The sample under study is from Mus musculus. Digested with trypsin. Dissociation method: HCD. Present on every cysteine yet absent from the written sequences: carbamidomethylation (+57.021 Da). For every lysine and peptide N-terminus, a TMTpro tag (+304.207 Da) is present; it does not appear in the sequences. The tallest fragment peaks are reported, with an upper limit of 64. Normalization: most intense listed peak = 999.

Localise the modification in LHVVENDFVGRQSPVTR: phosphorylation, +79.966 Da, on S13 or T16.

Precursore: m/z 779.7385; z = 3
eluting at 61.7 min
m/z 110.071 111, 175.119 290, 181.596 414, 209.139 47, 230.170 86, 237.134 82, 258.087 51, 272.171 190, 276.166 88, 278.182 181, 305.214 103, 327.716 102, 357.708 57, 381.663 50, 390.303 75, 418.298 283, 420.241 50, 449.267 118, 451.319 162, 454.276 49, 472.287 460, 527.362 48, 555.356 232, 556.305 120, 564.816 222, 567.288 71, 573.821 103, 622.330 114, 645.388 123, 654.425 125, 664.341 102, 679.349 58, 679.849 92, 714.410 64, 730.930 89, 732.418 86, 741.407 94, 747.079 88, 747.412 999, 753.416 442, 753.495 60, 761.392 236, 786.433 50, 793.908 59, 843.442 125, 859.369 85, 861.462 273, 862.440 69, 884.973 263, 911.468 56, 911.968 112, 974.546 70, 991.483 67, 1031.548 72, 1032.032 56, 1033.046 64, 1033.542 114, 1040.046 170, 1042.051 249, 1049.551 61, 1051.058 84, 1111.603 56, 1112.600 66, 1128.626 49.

ion(s): y2 at 276.166 and y4 at 472.287 | fits: S13 | does not fit: T16. Result: site S13, LHVVENDFVGRQS(ph)PVTR.

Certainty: 99%
Annotation: y1 175.119 | y2 276.166 | y4 472.287 | b1 418.298 | b2 555.356 | b2^2 278.182 | b3 654.425 | b3^2 327.716 | b4 753.495 | b7 1111.603 | b7^2 556.305 | y4-H2O 454.276 | y10-H3PO4 1128.626 | y10-H3PO4^2 564.816 | y11-H3PO4^2 622.330 | y12-H3PO4^2 679.349 | y16-H3PO4^2 911.468 | a1 390.303 | a2 527.362 | prec-H3PO4^3 747.079 | imm. H 110.071 | tag ion 305.214 | y12-H3PO4^2 isotope 679.849 | y16-H3PO4^2 isotope 911.968 | b7 isotope 1112.600